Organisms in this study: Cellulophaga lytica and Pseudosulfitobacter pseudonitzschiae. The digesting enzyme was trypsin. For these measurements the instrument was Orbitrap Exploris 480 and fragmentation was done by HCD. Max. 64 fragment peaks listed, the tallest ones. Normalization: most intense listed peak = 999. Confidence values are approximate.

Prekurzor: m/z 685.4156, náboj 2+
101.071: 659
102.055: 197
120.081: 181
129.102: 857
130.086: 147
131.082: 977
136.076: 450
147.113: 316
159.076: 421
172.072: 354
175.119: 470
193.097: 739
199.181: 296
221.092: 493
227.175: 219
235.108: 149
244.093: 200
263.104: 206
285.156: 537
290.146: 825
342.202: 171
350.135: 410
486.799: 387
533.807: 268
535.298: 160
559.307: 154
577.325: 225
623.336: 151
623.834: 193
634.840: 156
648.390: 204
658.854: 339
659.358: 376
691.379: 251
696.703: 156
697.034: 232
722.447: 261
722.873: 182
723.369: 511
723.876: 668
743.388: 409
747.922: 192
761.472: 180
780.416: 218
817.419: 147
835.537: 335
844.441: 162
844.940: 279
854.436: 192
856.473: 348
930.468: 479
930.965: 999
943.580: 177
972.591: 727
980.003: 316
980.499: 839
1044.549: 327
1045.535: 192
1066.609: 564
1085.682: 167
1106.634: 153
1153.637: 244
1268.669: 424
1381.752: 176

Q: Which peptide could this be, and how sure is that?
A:
1. GNLIHLLLSYVK 0.99

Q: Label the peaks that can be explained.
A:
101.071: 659 ?
102.055: 197 ?
120.081: 181 ?
129.102: 857 y1-H2O
130.086: 147 y1-NH3
131.082: 977 ?
136.076: 450 immonium Y
147.113: 316 y1
159.076: 421 ?
172.072: 354 b2
175.119: 470 ?
193.097: 739 ?
199.181: 296 ?
221.092: 493 ?
227.175: 219 ?
235.108: 149 ?
244.093: 200 ?
263.104: 206 ?
285.156: 537 b3
290.146: 825 ?
342.202: 171 ?
350.135: 410 ?
486.799: 387 y8++
533.807: 268 ?
535.298: 160 b5
559.307: 154 ?
577.325: 225 ?
623.336: 151 ?
623.834: 193 ?
634.840: 156 ?
648.390: 204 b6
658.854: 339 ?
659.358: 376 ?
691.379: 251 ?
696.703: 156 ?
697.034: 232 ?
722.447: 261 y6
722.873: 182 ?
723.369: 511 ?
723.876: 668 ?
743.388: 409 ?
747.922: 192 ?
761.472: 180 b7
780.416: 218 ?
817.419: 147 ?
835.537: 335 y7
844.441: 162 ?
844.940: 279 ?
854.436: 192 ?
856.473: 348 ?
930.468: 479 ?
930.965: 999 ?
943.580: 177 b9-H2O
972.591: 727 y8
980.003: 316 ?
980.499: 839 ?
1044.549: 327 ?
1045.535: 192 ?
1066.609: 564 ?
1085.682: 167 y9
1106.634: 153 b10-H2O
1153.637: 244 ?
1268.669: 424 ?
1381.752: 176 ?
Further peaks fit a co-eluting peptide: GYEVLLLDSPIISHLMQK [z=3] - 221.092 -> b2 | 350.135 -> b3 | 743.388 -> y6 | 856.473 -> y7 | 1066.609 -> y9 | 1153.637 -> y10 | 1268.669 -> y11 | 1381.752 -> y12